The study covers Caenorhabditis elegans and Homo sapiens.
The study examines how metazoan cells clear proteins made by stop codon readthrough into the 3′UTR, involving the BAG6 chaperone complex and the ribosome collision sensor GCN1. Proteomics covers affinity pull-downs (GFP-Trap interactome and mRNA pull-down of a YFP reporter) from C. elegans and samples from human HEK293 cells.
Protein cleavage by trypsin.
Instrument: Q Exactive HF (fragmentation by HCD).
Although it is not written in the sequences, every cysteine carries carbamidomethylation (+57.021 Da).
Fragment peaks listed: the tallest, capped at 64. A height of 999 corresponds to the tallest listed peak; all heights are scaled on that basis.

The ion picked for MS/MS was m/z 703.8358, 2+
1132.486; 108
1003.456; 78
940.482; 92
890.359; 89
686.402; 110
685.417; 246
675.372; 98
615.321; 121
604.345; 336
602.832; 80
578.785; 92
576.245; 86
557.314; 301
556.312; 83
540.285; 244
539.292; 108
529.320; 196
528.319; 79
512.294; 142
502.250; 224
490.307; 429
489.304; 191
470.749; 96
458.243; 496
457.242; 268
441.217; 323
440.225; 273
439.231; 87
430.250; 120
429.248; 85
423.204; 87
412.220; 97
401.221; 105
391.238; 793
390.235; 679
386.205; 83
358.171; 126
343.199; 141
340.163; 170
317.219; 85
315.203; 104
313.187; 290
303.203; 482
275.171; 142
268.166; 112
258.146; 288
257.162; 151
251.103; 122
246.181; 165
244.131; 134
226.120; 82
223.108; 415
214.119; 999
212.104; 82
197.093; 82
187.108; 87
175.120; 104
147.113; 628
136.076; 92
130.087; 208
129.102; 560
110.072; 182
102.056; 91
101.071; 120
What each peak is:
- y1 +K, 147.113
- y2 +Q, 275.171
- y6, 675.372
- y8 +HQ, 940.482
- y8^2, 470.749
- y10^2 +SE, 578.785
- b2 +SY, 251.103
- b8, 890.359
- b9 +L, 1003.456
- b10 +E, 1132.486
- y1-H2O, 129.102
- y1-NH3, 130.087
- y2-H2O, 257.162
- y2-NH3, 258.146
- y3-H2O, 386.205
- a2, 223.108
- Q immonium, 101.071
- E immonium, 102.056
- H immonium, 110.072
- Y immonium, 136.076
Peptide call: SYSEHQSALEQK, 0.99
Mods: none
Formula: C59H91N17O23
Mass error: +6.9 ppm
Bonds covered: 7 of 11